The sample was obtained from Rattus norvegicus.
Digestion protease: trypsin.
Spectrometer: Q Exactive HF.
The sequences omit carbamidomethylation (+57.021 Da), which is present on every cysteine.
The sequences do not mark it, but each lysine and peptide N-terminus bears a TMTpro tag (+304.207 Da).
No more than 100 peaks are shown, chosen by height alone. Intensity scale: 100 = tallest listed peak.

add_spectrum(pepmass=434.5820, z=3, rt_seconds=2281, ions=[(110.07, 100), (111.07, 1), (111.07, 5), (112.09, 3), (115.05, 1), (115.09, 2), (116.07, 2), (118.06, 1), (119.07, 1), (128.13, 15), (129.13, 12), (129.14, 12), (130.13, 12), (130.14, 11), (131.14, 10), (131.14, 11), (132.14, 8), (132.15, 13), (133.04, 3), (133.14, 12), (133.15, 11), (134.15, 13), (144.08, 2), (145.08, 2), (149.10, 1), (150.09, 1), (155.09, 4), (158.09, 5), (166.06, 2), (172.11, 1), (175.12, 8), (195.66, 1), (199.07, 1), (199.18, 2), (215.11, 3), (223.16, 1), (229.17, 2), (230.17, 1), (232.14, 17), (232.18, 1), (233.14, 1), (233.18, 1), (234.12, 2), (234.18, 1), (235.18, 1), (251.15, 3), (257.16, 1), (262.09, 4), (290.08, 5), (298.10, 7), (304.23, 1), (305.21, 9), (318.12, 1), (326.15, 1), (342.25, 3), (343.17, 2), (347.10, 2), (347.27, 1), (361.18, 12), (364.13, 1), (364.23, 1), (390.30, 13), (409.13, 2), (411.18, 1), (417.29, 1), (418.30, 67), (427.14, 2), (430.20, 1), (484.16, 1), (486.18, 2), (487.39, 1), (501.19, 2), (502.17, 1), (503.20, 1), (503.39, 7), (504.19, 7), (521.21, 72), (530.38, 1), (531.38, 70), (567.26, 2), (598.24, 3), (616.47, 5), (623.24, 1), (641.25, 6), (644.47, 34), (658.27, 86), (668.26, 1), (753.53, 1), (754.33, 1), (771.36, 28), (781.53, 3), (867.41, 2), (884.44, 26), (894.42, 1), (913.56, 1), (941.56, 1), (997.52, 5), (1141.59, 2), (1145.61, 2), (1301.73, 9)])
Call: LLLHCEGR - near certain
Modifications: only the fixed ones
Elemental formula: C50[13C]7H97N15[15N]2O15S
Theoretical neutral mass: 1300.7246 Da
From protein: Cell adhesion molecule 3 (Cadm3, Q1WIM3)
Residues: 248-255
Species: Rattus norvegicus
Measured neutral mass: 1300.724 Da
Order taken from the database: none
Interpreted peaks:
* 175.12 = y1 +R
* 232.14 = y2 +G
* 361.18 = y3 +E
* 521.21 = y4 +C
* 658.27 = y5 +H
* 771.36 = y6 +L
* 884.44 = y7 +L
* 418.30 = b1 +L
* 531.38 = b2 +L
* 644.47 = b3 +L
* 781.53 = b4 +H
* 941.56 = b5 +C
* 158.09 = y1-NH3
* 215.11 = y2-NH3
* 343.17 = y3-H2O
* 503.20 = y4-H2O
* 504.19 = y4-NH3
* 641.25 = y5-NH3
* 754.33 = y6-NH3
* 867.41 = y7-NH3
* 390.30 = a1
* 503.39 = a2
* 616.47 = a3
* 753.53 = a4
* 913.56 = a5
* 1301.73 = prec
* 223.16 = int(LH-CO)
* 251.15 = int(LH)
* 262.09 = int(CE-CO)
* 290.08 = int(CE)
* 298.10 = int(HC)
* 347.10 = int(CEG)
* 364.23 = int(LLH)
* 409.13 = int(HCE-H2O)
* 411.18 = int(LHC)
* 427.14 = int(HCE)
* 484.16 = int(HCEG)
* 110.07 = Imm-H
* 112.09 = Imm-R-NH3
* 133.04 = Imm-C(cam)
* 305.21 = intact tag
* 128.13 = reporter
* 129.13 = reporter
* 129.14 = reporter
* 130.13 = reporter
* 130.14 = reporter
* 131.14 = reporter
* 131.14 = reporter
* 132.14 = reporter
* 132.15 = reporter
* 133.14 = reporter
* 133.15 = reporter
* 134.15 = reporter
* 111.07 = Imm-H M+1
* 233.14 = y2 M+1